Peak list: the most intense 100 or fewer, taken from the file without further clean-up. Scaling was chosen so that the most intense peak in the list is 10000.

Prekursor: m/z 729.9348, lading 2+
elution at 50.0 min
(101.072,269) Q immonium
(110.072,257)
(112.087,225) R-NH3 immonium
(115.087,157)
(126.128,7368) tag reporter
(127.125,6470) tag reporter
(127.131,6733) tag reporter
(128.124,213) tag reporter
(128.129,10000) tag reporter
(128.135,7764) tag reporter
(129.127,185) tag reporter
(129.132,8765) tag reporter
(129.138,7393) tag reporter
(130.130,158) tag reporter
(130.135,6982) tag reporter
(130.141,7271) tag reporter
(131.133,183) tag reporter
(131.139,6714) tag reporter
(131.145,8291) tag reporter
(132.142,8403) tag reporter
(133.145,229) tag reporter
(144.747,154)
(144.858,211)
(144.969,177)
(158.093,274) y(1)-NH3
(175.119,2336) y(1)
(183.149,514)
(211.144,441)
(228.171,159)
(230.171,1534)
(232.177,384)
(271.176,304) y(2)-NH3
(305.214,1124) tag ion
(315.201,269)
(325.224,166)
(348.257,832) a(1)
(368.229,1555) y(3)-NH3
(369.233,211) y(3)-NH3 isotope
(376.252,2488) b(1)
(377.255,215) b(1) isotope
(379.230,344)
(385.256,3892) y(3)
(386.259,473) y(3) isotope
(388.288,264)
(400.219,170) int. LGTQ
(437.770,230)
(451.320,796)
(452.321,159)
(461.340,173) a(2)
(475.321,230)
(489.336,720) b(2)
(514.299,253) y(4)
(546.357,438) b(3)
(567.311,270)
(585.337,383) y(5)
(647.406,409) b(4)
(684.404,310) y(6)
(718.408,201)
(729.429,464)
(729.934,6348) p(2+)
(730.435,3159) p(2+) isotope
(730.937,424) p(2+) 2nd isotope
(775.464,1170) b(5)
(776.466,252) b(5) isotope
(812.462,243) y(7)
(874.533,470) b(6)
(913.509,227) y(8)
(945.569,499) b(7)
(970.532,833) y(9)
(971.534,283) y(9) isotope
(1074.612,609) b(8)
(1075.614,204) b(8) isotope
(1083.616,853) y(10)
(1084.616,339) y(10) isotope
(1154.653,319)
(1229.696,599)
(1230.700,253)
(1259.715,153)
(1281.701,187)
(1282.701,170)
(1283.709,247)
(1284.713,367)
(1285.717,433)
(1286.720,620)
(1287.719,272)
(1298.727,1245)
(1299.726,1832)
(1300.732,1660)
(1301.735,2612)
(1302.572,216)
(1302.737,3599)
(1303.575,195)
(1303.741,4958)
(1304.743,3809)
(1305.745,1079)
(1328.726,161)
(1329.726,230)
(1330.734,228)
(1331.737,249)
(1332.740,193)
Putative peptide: [TMTpro]-ALGTQVAEPLR - 99%
Modified residues: a TMTpro tag on the N-terminus
Calculated monoisotopic mass: 1457.8527 Da
Intensity explained: 79%
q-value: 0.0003
Taxon: Arabidopsis thaliana
Measured neutral mass: 1457.855 Da
Order taken from the database: P9-L10

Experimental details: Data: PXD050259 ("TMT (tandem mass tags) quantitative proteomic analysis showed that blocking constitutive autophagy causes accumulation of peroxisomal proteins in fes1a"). Sample species: Arabidopsis thaliana. Sample details: material: seedlings; medium: MS solid medium. Proteolytic enzyme: trypsin. Instrument = Q Exactive HF; fragmentation = HCD.